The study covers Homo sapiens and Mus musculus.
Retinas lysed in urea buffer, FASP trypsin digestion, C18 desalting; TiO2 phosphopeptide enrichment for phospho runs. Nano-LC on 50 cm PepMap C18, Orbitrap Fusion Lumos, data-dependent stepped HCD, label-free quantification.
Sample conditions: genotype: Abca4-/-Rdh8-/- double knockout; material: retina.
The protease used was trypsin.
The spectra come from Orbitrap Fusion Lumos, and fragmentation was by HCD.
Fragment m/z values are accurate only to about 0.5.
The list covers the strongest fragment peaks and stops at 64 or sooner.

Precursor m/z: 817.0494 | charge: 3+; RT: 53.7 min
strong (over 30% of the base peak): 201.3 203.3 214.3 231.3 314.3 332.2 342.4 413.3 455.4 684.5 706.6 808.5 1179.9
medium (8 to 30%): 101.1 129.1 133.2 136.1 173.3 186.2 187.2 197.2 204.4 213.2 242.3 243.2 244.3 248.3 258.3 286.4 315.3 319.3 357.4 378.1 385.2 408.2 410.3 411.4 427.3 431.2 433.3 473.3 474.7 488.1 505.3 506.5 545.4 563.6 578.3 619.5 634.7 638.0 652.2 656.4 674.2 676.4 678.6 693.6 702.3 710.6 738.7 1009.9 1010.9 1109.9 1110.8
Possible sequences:
1. TETVC(cam)TFQDGALVQHQQWDGK picked at isotope +1 (confidence 50%)
2. TETVC(cam)TFQDGALVQHQQ(deam)WDGK (confidence 20%)
3. TETVC(cam)TFQDGALVQHQ(deam)QWDGK (confidence 10%)
4. TETVC(cam)TFQDGALVQ(deam)HQQWDGK (confidence 5%)
From protein: Fatty acid-binding protein 5 (Fabp5, Q05816) | Residues: 83-103 | Species: Mus musculus
Explained peaks for the leading candidate: 186.2 -> y2-18, 203.3 -> a2, 213.2 -> b2-18, 231.3 -> b2, 314.3 -> b3-18, 319.3 -> y3, 332.2 -> b3, 413.3 -> b4-18, 431.2 -> b4, 505.3 -> y4, 563.6 -> y9^2, 706.6 -> y18^3, 1009.9 -> y17^2, 1109.9 -> y19^2